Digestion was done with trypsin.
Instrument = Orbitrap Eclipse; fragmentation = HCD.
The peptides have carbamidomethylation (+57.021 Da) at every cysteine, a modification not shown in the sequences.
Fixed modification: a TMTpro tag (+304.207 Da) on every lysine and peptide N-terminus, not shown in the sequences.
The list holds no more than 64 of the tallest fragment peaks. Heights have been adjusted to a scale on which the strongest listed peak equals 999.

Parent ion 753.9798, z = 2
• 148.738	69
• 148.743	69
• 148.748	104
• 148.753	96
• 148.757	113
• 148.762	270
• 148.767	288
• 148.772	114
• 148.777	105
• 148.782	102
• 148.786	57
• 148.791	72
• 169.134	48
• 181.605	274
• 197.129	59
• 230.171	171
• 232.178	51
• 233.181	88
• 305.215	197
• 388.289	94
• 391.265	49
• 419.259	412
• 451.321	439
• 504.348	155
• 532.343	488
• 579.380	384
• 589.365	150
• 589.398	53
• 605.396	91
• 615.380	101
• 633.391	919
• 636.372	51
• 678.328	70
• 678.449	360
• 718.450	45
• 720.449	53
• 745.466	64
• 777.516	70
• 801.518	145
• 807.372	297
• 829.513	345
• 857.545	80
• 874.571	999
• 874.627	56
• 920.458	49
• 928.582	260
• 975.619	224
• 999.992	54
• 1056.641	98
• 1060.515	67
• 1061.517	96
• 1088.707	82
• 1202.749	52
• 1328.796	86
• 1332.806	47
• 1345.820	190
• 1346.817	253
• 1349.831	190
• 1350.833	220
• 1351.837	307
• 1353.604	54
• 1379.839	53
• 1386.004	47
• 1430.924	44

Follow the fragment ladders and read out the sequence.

Neutral mass 1505.945 Da (precursor m/z 753.9798, 2+).

Reading the y ions from the C-terminus, with water plus a proton (19.018) as the start:
y1 451.321: +432.303 = K(+304.21)
y2 579.380: +128.059 = Q
y3 678.449: +99.069 = V
y4 777.516: +99.067 = V
y5 874.571: +97.055 = P
y6 975.619: +101.048 = T
y7 1088.707: +113.088 = L/I
From the last y ion up to MH+: 418.25 = N with the terminal +304.21

Here is the b series, read from the N-terminus and starting from a proton (1.007):
b1 419.259: +418.252 = N with the terminal +304.21
b2 532.343: +113.084 = L/I
b3 633.391: +101.048 = T
b5 829.513: +196.122 = possibly P + V (order not shown)
b6 928.582: +99.069 = V
b7 1056.641: +128.059 = Q
Delta mass, final b ion to full peptide (MH+ minus water): 432.30 = K(+304.21)

The matched peptide is NLTPVVQK, calculated mass 1505.943 Da. Telling L from I takes more than these masses.

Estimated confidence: 99%
Assigned peaks: 874.571 y5 | 633.391 b3 | 532.343 b2 | 451.321 y1 | 419.259 b1 | 579.380 y2 | 678.449 y3 | 829.513 b5 | 928.582 b6 | 975.619 y6 | 305.215 intact tag | 504.348 a2 | 801.518 a5 | 615.380 b3-H2O | 1056.641 b7 | 605.396 a3 | 1088.707 y7 | 857.545 y5-NH3 | 777.516 y4 | 745.466 p-NH3 2+ | 197.129 internal PV | 391.265 a1 | 169.134 internal PV-CO